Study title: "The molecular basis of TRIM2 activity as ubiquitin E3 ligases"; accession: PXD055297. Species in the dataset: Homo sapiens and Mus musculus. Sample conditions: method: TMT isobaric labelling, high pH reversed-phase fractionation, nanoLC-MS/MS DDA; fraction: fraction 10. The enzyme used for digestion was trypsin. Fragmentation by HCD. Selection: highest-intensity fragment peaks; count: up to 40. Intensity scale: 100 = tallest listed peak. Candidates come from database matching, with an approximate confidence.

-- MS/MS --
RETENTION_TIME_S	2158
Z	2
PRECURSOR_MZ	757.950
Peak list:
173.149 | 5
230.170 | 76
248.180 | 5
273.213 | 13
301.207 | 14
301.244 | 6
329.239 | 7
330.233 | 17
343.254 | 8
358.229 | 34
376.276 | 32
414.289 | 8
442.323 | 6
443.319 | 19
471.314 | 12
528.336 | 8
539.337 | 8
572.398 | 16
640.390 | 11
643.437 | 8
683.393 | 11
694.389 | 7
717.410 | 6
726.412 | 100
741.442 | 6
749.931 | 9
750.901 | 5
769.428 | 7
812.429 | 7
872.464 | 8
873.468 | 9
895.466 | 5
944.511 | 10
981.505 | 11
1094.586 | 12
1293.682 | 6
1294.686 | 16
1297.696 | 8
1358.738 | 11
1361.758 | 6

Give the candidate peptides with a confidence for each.
[TMT6plex]-AINSQEAPVK[TMT6plex]
Estimated probability: 0.99

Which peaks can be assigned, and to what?
726.412 is b5-NH3, 230.170 is tag ion, 376.276 is y1, 572.398 is y3, 301.207 is b1, 273.213 is a1, 873.468 is b6 iso1, 872.464 is b6, 414.289 is b2, 643.437 is y4, 528.336 is b3